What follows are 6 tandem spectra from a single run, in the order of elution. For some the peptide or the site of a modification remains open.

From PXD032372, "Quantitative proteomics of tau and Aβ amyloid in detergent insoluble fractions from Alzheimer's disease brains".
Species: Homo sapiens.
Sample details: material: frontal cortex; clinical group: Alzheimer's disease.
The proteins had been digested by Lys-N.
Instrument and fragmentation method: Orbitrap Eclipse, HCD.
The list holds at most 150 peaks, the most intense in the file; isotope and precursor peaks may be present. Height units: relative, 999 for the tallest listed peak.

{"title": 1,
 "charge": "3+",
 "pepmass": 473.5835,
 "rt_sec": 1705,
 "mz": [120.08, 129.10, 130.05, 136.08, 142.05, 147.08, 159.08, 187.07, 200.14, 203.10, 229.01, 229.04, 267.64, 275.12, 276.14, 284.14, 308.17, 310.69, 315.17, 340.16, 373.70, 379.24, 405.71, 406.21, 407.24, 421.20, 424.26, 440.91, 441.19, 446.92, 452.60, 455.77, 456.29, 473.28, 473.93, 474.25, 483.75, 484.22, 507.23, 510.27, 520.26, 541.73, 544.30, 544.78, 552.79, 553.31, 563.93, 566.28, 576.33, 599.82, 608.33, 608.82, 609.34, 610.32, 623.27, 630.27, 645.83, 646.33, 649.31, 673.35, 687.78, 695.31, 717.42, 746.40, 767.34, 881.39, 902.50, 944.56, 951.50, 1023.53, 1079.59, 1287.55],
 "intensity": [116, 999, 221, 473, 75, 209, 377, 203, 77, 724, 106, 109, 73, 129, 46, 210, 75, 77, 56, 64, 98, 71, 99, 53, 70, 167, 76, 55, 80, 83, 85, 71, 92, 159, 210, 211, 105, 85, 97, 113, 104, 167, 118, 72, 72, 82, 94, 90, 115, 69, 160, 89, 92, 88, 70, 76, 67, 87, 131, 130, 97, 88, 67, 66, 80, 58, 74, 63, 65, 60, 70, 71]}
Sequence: KAN[Deamidated]GTTVHVGIHPS (prob. 0.99)
Precursor mass error: -1.9 ppm
Observed mass: 1417.729 Da
Ion assignments:
b2	200.14
y2	203.10
GIH internal	308.17
b3	315.17
y3	340.16
y7^2+	373.70
b8^2+	405.71
HVGI internal	407.24
b10^2+	483.75
y5	510.27
y11^2+	552.79
b12-H2O^2+	599.82
y12^2+	610.32
y13^2+	645.83
y13^2+ isotope	646.33
b7	673.35
y7	746.40
b11	1079.59

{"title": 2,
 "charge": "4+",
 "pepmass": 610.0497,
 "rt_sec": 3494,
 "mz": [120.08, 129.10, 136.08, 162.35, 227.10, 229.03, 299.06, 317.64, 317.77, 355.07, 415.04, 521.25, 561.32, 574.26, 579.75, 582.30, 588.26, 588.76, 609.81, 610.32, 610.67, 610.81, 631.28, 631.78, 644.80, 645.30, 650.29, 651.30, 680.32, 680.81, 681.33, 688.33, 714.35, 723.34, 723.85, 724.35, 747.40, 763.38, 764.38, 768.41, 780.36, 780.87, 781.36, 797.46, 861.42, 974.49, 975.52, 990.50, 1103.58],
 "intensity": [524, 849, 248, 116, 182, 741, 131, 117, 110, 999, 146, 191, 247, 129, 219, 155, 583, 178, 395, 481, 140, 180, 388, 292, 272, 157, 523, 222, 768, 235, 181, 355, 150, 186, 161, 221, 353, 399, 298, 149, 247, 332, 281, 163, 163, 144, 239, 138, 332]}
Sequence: KEGGPNPEHNSNLANILEVC[Carbamidomethyl]RS selected as M+2 (prob. 0.90)
Protein match: Translational activator of cytochrome c oxidase 1 (TACO1, Q9BSH4)
Location: 93-114
Observed mass: 2436.170 Da (M+2 peak)
Ion assignments:
y4	521.25
b11^2+	574.26
b12^2+	631.28
b12^2+ isotope	631.78
y5	650.29
y5 isotope	651.30
b14-H2O^2+	714.35
b14^2+	723.34
y6	763.38
y6 isotope	764.38
b15^2+	780.36
b15^2+ isotope	780.87
b15^2+ 2nd isotope	781.36
y8	990.50

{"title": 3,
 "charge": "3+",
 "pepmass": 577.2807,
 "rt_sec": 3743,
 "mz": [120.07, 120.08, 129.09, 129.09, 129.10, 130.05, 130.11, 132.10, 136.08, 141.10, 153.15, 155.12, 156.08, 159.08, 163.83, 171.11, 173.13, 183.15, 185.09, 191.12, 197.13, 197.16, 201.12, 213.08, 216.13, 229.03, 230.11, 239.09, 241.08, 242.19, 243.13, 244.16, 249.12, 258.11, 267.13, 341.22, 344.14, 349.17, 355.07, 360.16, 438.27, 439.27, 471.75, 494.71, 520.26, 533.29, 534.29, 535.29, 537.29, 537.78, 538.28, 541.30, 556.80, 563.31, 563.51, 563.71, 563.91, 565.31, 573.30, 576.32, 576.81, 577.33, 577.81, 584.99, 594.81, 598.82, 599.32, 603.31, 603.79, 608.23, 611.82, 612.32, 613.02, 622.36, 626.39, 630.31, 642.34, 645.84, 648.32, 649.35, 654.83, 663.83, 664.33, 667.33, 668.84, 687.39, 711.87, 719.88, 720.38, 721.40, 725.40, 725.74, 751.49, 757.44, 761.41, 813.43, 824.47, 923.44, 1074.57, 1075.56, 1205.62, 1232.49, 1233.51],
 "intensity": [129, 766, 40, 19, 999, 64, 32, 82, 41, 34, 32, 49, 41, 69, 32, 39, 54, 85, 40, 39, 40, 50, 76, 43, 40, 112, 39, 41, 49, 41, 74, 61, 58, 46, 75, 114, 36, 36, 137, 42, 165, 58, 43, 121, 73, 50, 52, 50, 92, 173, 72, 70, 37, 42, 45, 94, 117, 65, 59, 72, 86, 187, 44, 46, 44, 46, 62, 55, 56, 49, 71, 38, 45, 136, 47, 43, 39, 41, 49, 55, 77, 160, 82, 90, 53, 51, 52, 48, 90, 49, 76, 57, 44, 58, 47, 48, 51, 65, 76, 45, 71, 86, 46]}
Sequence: KKQIQFADDMQEFT selected as M+1 (prob. 0.99)
Protein match: S-adenosylhomocysteine hydrolase-like protein 1 (AHCYL1, O43865)
Location: 39-52
Observed mass: 1728.820 Da (M+1 peak)
Ion assignments:
y1	120.07
imm. F	120.08
b2^2+	129.10
y2-H2O	249.12
y2	267.13
b8-NH3^2+	471.75
b9^2+	537.78
b9^2+ isotope	538.28
b10^2+	603.31
b5	626.39
b11^2+	667.33
b9	1074.57
b10	1205.62

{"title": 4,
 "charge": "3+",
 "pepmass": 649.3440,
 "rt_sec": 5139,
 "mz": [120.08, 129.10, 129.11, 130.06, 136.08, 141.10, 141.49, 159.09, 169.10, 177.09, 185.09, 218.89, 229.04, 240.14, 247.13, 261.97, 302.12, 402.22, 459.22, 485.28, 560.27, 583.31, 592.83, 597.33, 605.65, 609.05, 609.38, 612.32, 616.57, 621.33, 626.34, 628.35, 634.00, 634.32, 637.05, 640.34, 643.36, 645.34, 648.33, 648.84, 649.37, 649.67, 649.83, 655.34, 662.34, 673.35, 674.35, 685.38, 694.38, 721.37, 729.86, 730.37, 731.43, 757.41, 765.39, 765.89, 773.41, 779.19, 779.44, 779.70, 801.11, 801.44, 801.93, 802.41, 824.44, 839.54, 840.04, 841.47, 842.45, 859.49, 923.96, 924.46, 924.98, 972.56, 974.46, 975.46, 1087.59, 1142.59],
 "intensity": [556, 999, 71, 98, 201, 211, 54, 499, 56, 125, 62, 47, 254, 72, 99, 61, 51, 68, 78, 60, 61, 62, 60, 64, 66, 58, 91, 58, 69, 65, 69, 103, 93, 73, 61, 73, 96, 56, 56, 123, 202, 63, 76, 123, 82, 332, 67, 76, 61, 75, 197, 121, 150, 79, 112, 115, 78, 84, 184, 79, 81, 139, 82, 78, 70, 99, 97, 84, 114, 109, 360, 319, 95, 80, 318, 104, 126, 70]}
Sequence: KSAD[Carbamidomethyl]TLWDIQKDLKDL (prob. 0.45); [Carbamidomethyl]-KSADTLWDIQKDLKDL (prob. 0.20)
Observed mass: 1945.010 Da
Ion assignments for the leading candidate:
imm. W	159.09
y2	247.13
b4	459.22
b5	560.27
y10-H2O^2+	628.35
b6-H2O	655.34
b6	673.35
b6 isotope	674.35
y11-NH3^2+	685.38
b12^2+	729.86
b12^2+ isotope	730.37
y6	731.43
y7-H2O	841.47
y7-NH3	842.45
y7	859.49
y8	972.56
b8	974.46
b8 isotope	975.46
y9	1087.59

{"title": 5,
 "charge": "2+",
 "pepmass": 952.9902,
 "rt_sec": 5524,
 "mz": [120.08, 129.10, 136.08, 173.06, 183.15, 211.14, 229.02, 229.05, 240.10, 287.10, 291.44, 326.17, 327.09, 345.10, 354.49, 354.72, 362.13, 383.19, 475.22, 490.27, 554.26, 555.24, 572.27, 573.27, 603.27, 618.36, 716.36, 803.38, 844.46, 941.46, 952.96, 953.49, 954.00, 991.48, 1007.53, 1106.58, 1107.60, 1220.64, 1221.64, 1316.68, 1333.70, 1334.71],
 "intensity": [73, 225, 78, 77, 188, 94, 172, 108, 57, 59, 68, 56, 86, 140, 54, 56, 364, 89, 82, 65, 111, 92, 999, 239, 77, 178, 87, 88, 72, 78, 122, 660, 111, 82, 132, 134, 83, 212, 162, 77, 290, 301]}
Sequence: KAFLASPEYVNLPINGN[Deamidated]G (prob. 0.65); KAFLASPEYVNLPIN[Deamidated]GNG (prob. 0.20)
Protein match: Glutathione S-transferase P (GSTP1, P09211)
Location: 191-208
Observed mass: 1903.966 Da
Ion assignments for the leading candidate:
imm. F	120.08
imm. Y	136.08
y2-H2O	173.06
LP-CO internal	183.15
LP internal	211.14
NGN[Deamidated] internal	287.10
y4-NH3	345.10
y4	362.13
y5	475.22
y6-NH3	555.24
y6	572.27
y6 isotope	573.27
b6	618.36
PEYVNL internal	716.36
b8	844.46
b9	1007.53
b10	1106.58
b11	1220.64
b11 isotope	1221.64
b12-NH3	1316.68
b12	1333.70
b12 isotope	1334.71

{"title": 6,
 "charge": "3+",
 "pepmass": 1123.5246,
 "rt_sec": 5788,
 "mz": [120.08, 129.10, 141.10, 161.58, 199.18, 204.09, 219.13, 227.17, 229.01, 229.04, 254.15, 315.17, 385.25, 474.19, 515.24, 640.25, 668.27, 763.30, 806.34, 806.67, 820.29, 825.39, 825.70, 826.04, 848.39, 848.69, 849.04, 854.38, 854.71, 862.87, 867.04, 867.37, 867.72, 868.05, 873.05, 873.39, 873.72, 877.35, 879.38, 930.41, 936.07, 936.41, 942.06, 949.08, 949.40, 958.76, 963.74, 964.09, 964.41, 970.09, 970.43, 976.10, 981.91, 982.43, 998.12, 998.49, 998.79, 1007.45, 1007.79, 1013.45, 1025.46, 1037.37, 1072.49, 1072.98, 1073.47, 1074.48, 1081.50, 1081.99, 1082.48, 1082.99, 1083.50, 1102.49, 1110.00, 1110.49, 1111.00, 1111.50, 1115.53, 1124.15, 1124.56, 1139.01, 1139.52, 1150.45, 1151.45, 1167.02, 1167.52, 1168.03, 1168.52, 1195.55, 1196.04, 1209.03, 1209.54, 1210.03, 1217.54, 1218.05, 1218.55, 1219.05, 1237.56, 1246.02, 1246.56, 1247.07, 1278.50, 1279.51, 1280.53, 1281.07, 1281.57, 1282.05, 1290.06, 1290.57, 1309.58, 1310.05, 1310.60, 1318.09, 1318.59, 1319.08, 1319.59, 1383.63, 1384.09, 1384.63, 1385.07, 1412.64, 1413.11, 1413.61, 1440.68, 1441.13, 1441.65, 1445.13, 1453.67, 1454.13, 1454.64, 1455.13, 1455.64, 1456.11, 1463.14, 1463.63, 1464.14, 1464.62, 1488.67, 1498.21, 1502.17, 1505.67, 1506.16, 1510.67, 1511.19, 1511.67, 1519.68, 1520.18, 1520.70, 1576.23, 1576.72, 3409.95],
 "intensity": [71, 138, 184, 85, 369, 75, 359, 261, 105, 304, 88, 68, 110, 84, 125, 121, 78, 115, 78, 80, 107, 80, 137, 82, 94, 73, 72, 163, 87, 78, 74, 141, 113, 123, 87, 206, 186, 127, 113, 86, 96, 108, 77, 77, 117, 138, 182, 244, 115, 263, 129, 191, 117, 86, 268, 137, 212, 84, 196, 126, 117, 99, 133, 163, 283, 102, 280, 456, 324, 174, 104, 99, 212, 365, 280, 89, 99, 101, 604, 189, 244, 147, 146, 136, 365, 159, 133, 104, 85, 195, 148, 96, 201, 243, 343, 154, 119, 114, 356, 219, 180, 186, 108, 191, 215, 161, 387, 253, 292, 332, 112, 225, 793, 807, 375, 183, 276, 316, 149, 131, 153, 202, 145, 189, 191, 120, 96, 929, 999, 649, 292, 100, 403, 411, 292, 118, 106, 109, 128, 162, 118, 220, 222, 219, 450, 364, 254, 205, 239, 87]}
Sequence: [Carbamidomethyl]-KEAESC[Carbamidomethyl]DC[Carbamidomethyl]LQGFQLTHSLGGGTGSGMGTLLIS (prob. 0.10); KEAE[Carbamidomethyl]SC[Carbamidomethyl]DC[Carbamidomethyl]LQGFQLTHSLGGGTGSGMGTLLIS (prob. 0.10); KE[Carbamidomethyl]AESC[Carbamidomethyl]DC[Carbamidomethyl]LQGFQLTHSLGGGTGSGMGTLLIS (prob. 0.10)
Observed mass: 3367.552 Da
Ion assignments for the leading candidate:
imm. F	120.08
y2	219.13
b2	315.17
GTLL internal	385.25
b4	515.24
b11^2+	668.27
b7	877.35
b8	1037.37
b18-H2O^2+	1072.49
b18^2+	1081.50
b19^2+	1110.00
b19^2+ isotope	1110.49
b19^2+ 2nd isotope	1111.00
b19^2+ 3rd isotope	1111.50
b9	1150.45
b9 isotope	1151.45
b21^2+	1167.02
b21^2+ isotope	1167.52
b21^2+ 2nd isotope	1168.03
b22-NH3^2+	1209.03
b22-NH3^2+ isotope	1209.54
b22^2+	1217.54
b23-NH3^2+	1237.56
b10	1278.50
b10 isotope	1279.51
b10 2nd isotope	1280.53
b24-NH3^2+	1281.07
b24-NH3^2+ isotope	1281.57
b25-NH3^2+	1309.58
b25^2+	1318.09
b28-NH3^2+	1454.13
b28-NH3^2+ isotope	1454.64
b28-NH3^2+ 2nd isotope	1455.13
b28-NH3^2+ 3rd isotope	1455.64
b29-NH3^2+	1510.67